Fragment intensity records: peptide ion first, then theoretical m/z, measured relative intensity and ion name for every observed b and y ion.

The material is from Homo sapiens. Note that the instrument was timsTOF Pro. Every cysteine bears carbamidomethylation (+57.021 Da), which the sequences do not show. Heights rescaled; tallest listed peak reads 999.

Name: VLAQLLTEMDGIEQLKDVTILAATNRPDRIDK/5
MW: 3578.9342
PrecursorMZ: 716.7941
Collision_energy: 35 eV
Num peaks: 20
213.1598 622 b2
284.1969 527 b3
412.2554 493 b4
525.3395 452 b5
531.3250 493 y4
593.3204 198 y10++
628.8389 520 y11++
638.4236 486 b6
685.3810 671 y12++
739.4713 479 b7
741.9230 493 y13++
743.4046 219 y6
792.4468 999 y14++
868.5139 301 b8
899.5057 157 y7
949.5006 637 b17++
963.5420 540 y17++
1020.0840 637 y18++
1148.6346 705 y20++
1421.2424 404 y25++

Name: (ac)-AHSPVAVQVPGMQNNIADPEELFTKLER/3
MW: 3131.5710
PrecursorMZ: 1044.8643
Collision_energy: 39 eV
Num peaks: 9
338.1459 462 b3
534.2671 411 b5
631.3430 923 y10++
793.4567 571 y6
832.4312 411 b8
931.4996 504 b9
1101.5466 965 y19++
1264.6443 881 y22++
1441.7395 999 y26++

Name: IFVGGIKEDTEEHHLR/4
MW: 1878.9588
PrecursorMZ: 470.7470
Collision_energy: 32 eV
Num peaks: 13
288.2030 666 y2
425.2619 999 y3
518.7440 540 y8++
562.3209 478 y4
647.3127 748 y10++
691.3634 452 y5
703.8548 716 y11++
760.8762 465 y13++
820.4060 314 y6
921.4537 245 y7
1036.4806 515 y8
1165.5232 289 y9
1293.6182 547 y10

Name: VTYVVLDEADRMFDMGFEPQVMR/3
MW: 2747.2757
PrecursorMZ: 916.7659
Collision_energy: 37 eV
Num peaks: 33
315.6732 770 y5++
364.1867 407 b3
405.2278 619 y3
463.2551 670 b4
482.2395 547 y8++
562.3235 419 b5
630.3392 999 y5
631.3248 564 b11++
675.4076 469 b6
678.8074 424 y11++
696.8450 586 b12++
759.3818 530 y6
770.3792 374 b13++
790.4345 201 b7
822.3782 374 y13++
827.8927 335 b14++
879.8917 385 y14++
906.4502 296 y7
919.4771 251 b8
921.9237 988 b16++
963.4717 564 y8
979.9315 212 y16++
1037.4449 675 y17++
1093.9871 508 y18++
1094.5122 519 y9
1143.5212 603 y19++
1172.5349 519 b20++
1193.0554 553 y20++
1209.5391 363 y10
1261.6423 547 b11
1274.5870 787 y21++
1325.1110 541 y22++
1539.7512 234 b13

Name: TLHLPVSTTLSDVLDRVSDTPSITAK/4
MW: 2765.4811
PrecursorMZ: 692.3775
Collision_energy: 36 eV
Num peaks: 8
319.1976 999 y3
465.2820 656 b4
717.4141 617 y7
808.9282 441 y15++
852.4442 627 y16++
950.5306 783 b9
959.5100 744 y18++
1025.5444 764 b19++

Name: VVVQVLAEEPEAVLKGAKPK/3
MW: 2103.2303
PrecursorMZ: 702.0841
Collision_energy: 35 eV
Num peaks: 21
244.1656 364 y2
298.2125 393 b3
372.2605 52 y3
426.2711 381 b4
500.3191 479 y5
525.3395 358 b5
569.3531 583 y11++
628.4141 519 y6
698.3958 462 y13++
709.4607 318 b7
733.9143 387 y14++
741.4981 999 y7
790.4564 399 y15++
839.9905 410 y16++
840.5665 237 y8
904.0198 653 y17++
911.6036 399 y9
953.5540 439 y18++
1137.6990 381 y11
1266.7416 266 y12
1395.7842 277 y13

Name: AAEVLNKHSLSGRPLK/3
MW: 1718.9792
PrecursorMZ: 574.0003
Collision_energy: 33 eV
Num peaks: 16
272.1241 789 b3
432.2403 217 b8++
561.8408 442 y10++
570.3722 492 y5
618.8622 818 y11++
657.4042 340 y6
675.4042 919 y12++
724.9384 666 y13++
726.4145 65 b7
770.4883 594 y7
789.4597 999 y14++
824.9783 796 y15++
857.5203 608 y8
863.4734 536 b8
994.5792 890 y9
1122.6742 550 y10

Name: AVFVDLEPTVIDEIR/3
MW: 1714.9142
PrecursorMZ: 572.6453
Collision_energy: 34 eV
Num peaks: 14
318.1812 999 b3
417.2456 858 y3
417.2496 433 b4
471.7664 699 y8++
532.2725 616 y4
532.2766 433 b5
645.3566 716 y5
645.3607 400 b6
744.4250 241 y6
774.4033 491 b7
845.4727 316 y7
942.5255 450 y8
1071.5721 258 b10
1184.6521 75 y10